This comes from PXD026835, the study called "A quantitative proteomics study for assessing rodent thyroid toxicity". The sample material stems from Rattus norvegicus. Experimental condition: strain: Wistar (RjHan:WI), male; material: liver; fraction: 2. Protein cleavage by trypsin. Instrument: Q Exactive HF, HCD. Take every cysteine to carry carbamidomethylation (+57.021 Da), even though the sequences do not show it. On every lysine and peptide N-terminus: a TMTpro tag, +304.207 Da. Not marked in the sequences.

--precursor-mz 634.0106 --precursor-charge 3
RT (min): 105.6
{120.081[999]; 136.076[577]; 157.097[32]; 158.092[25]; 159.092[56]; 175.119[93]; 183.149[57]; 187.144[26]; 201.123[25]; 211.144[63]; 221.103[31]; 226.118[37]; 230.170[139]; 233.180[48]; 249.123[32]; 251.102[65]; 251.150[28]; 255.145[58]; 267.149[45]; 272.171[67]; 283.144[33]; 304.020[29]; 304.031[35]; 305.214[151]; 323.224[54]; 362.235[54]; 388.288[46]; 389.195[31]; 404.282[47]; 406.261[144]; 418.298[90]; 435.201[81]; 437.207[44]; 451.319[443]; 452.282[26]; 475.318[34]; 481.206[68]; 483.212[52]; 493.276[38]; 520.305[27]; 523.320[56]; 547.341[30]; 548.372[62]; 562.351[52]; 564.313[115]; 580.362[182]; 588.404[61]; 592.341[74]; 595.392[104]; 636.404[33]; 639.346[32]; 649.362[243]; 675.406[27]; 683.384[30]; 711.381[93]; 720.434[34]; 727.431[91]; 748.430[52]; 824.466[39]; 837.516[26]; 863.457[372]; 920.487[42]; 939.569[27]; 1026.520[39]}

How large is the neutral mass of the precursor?
Subtract 1.00728 from the m/z and multiply the result by 3: 1899.010 Da.

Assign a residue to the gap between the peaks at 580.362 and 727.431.
It works out to 147.069, which fits phenylalanine (F) (residue mass 147.068).

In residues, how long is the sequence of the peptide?
Number of residues: 10.

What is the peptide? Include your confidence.
TWGVDYFFEK
Chance of being right: 99%
Alternative assignments: -

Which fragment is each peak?
y1 = 451.32, y2 = 580.36, y3 = 727.43, b1 = 406.26, b2 = 592.34, b3 = 649.36, b4 = 748.43, b5 = 863.46, b6 = 1026.52, y2-H2O = 562.35, a4 = 720.43, int GV = 157.10, immonium F = 120.08, immonium Y = 136.08, immonium W = 159.09, tag ion = 305.21

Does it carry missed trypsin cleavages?
Count: 0.